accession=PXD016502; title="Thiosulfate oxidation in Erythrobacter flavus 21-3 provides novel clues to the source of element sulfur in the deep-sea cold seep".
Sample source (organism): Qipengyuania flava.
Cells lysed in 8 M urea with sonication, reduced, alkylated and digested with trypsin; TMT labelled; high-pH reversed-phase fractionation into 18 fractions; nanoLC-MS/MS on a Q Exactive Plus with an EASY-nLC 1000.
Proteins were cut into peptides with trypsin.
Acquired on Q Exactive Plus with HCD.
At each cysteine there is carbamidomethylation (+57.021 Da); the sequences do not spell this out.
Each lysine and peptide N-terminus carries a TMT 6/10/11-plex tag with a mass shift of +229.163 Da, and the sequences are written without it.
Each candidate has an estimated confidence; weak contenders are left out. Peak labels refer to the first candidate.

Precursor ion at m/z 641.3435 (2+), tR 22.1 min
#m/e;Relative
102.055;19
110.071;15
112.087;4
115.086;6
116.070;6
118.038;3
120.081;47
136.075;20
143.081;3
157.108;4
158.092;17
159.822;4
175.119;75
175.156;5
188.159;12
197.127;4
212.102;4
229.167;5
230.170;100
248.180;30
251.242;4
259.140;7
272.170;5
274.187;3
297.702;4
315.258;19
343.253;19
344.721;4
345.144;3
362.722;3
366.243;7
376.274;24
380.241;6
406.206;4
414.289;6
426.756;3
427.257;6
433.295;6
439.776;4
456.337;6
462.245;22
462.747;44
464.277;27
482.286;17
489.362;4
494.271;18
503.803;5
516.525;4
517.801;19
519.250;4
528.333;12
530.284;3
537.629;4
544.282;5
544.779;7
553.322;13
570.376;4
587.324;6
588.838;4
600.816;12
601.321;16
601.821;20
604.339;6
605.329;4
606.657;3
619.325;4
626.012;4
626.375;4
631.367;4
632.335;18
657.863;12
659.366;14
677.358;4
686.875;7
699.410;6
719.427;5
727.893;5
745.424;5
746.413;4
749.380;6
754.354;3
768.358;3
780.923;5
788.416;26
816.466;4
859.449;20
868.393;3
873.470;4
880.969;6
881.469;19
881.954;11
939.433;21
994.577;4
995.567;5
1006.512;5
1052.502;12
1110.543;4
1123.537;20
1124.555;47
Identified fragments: 102.055 [imm E], 112.087 [imm R-17], 120.081 [imm F], 157.108 [y1-18], 158.092 [y1-17], 175.119 [y1], 230.170 [cleaved tag], 259.140 [y2-17], 315.258 [a1], 343.253 [b1], 406.206 [y3-17], 414.289 [b2], 494.271 [y4], 528.333 [b3], 632.335 [p-18^2], 659.366 [b4], 754.354 [y6], 788.416 [b5], 859.449 [b6], 868.393 [y7], 939.433 [y8], 1006.512 [b7]
Match: IANMEAFTR
Probability: 0.99
Formula: C53[13C]4H93N14[15N]O16S
Mass error: -2.0 ppm
Matched intensity: 41%
Bonds covered: 8 of 8
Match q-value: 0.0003
Protein: CinA family protein (D0Y83_11925, A0A5P6NCZ6)
Position in protein: 143-151
Protein's organism: Qipengyuania flava
Residues whose order the peaks leave open: none